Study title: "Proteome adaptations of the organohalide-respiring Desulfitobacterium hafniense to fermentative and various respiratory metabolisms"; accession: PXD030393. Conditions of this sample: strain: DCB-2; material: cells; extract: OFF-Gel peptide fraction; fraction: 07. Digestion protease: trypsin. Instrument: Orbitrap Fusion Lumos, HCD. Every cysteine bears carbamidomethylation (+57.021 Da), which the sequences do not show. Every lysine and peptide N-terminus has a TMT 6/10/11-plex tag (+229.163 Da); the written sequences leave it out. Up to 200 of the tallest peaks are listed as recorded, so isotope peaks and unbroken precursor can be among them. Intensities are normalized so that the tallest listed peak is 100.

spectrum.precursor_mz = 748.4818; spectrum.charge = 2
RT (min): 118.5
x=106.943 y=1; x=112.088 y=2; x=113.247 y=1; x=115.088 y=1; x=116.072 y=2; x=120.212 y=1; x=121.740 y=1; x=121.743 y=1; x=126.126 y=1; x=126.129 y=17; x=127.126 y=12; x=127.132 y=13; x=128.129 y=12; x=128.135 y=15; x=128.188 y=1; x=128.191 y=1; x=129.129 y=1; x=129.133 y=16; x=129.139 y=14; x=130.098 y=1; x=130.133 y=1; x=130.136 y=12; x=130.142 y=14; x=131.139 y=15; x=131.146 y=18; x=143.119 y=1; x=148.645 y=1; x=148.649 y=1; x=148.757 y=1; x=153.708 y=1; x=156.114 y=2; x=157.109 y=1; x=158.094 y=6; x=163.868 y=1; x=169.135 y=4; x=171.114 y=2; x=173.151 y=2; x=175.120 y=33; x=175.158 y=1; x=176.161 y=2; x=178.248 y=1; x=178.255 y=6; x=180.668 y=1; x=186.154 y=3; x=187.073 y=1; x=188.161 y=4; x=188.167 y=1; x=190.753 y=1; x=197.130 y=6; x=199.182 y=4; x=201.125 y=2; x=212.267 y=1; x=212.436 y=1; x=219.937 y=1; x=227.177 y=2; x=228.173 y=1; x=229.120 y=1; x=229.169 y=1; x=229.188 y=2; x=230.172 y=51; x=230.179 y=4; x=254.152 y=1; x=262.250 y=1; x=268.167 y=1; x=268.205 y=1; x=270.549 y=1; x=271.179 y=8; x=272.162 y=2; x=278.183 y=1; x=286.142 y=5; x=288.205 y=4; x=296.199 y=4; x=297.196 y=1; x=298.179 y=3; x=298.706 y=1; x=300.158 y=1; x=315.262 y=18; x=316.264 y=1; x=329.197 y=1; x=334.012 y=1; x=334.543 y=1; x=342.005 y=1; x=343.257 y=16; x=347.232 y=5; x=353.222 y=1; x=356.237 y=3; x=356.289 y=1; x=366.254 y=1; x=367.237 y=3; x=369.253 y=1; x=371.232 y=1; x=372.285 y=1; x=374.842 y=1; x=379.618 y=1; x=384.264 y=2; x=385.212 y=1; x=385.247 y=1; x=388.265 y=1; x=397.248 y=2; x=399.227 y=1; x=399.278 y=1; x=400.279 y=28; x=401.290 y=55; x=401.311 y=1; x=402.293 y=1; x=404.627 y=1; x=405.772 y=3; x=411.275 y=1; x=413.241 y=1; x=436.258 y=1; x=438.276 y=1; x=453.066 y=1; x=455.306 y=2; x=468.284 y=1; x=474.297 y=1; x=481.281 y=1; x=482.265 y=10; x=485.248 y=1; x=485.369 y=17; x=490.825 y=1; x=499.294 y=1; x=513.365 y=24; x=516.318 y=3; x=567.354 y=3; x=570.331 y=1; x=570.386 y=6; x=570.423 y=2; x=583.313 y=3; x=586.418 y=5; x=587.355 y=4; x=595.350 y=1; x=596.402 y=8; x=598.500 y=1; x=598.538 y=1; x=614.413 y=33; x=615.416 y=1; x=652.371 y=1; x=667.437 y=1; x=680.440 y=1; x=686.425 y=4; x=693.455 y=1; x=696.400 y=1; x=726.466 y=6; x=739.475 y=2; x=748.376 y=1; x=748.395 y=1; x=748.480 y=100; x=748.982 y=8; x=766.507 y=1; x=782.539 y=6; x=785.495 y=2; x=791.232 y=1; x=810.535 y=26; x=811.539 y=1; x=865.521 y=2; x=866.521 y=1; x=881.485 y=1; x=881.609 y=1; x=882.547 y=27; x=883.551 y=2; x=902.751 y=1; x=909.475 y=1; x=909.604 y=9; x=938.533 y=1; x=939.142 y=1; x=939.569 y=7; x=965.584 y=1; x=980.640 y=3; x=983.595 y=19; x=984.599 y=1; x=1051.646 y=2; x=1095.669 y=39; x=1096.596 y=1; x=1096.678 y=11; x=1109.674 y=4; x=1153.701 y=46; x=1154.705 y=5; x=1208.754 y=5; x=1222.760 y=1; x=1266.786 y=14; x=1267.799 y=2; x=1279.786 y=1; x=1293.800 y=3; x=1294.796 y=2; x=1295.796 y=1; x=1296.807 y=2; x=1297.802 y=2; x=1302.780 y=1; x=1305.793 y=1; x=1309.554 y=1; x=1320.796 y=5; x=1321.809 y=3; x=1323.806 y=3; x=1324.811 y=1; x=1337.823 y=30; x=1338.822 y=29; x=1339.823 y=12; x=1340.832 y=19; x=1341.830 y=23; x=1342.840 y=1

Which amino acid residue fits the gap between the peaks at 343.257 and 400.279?
The gap is 57.022, which matches glycine (G), residue mass 57.021.

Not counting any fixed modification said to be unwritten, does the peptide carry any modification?
No.

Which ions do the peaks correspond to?
112.088 = immonium R-NH3, 126.126 = reporter, 126.129 = reporter, 127.126 = reporter, 127.132 = reporter, 128.129 = reporter, 128.135 = reporter, 129.129 = reporter, 129.133 = reporter, 129.139 = reporter, 130.133 = reporter, 130.136 = reporter, 130.142 = reporter, 131.139 = reporter, 131.146 = reporter, 143.119 = int. GI-CO, 157.109 = y1-H2O, 158.094 = y1-NH3, 169.135 = int. PV-CO, 171.114 = int. GI, 175.120 = y1, 187.073 = int. AD, 197.130 = int. PV, 199.182 = int. IL-CO, 201.125 = int. DI-CO, 227.177 = int. IL, 229.120 = int. DI, 230.172 = tag ion, 254.152 = int. GIT-H2O, 271.179 = y2-NH3, 272.162 = int. GIT, 286.142 = int. VAD, 288.205 = y2, 296.199 = int. PVV, 298.179 = int. TPV, 300.158 = int. ADI, 315.262 = a1, 316.264 = a1 M+1, 343.257 = b1, 367.237 = int. PVVA, 372.285 = a2, 384.264 = y3-NH3, 385.212 = int. VVAD, 397.248 = int. TPVV, 399.227 = int. VADI, 400.279 = b2, 401.290 = y3, 402.293 = y3 M+1, 413.241 = int. ADIL, 482.265 = int. PVVAD, 485.369 = a3, 499.294 = y4-NH3, 513.365 = b3, 516.318 = y4, 570.331 = y5-NH3, 586.418 = a4, 587.355 = y5, 595.350 = int. PVVADI, 596.402 = b4-H2O, 614.413 = b4, 615.416 = b4 M+1, 686.425 = y6, 693.455 = b5-H2O, 739.475 = prec-H2O^2+, 748.480 = prec^2+, 748.982 = prec^2+ M+1, 782.539 = a6, 785.495 = y7, 810.535 = b6, 811.539 = b6 M+1, 865.521 = y8-NH3, 866.521 = y8-NH3 M+1, 881.609 = a7, 882.547 = y8, 883.551 = y8 M+1, 909.604 = b7, 965.584 = y9-H2O, 980.640 = b8, 983.595 = y9, 984.599 = y9 M+1, 1095.669 = b9, 1096.678 = b9 M+1, 1153.701 = y11, 1154.705 = y11 M+1, 1208.754 = b10

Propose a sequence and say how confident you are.
LGITPVVADILR [99%]

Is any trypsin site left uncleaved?
No, none.

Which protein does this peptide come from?
Single-stranded-DNA-specific exonuclease RecJ (Dhaf_3611, B8FQU1), residues 26 to 37.